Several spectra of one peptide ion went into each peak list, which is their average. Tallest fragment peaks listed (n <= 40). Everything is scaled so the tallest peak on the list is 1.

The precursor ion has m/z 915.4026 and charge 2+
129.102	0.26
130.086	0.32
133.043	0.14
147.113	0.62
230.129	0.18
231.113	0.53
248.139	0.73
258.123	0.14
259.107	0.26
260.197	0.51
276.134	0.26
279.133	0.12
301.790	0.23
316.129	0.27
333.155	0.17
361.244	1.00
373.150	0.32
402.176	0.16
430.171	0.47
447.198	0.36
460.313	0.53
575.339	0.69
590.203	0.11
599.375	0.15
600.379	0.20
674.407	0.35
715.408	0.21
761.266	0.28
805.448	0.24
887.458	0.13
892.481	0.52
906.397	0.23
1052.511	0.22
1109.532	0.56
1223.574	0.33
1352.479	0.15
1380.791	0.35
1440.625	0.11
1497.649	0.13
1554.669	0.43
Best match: QFGGGC[Carbamidomethyl]NGC[Carbamidomethyl]SMVDVTLK, secure
Modified residues: carbamidomethylation on C6 and carbamidomethylation on C9 | Elemental formula: C74H120N22O26S3 | Monoisotopic mass: 1828.7906 Da
Fragment annotation: 361.244 = y3, 248.139 = a2, 575.339 = y5, 147.113 = y1, 1109.532 = y10, 231.113 = MV internal, 460.313 = y4, 892.481 = y8, 260.197 = y2, 430.171 = b5-NH3, 1554.669 = y15, 447.198 = b5, 674.407 = y6, 1223.574 = y11, 373.150 = b4-NH3, 130.086 = y1-NH3, 761.266 = b8-NH3, 316.129 = b3-NH3, 129.102 = y1-H2O, 259.107 = b2-NH3, 276.134 = b2, 805.448 = y7, 906.397 = prec-H2O 2+, 1052.511 = y9, 333.155 = b3, 1352.479 = b13-H2O, 133.043 = C(cam) immonium, 258.123 = b2-H2O, 1497.649 = y14, 590.203 = b6-NH3, 1440.625 = y13

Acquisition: The analysed material came from Escherichia coli. Peptides were fragmented with HCD.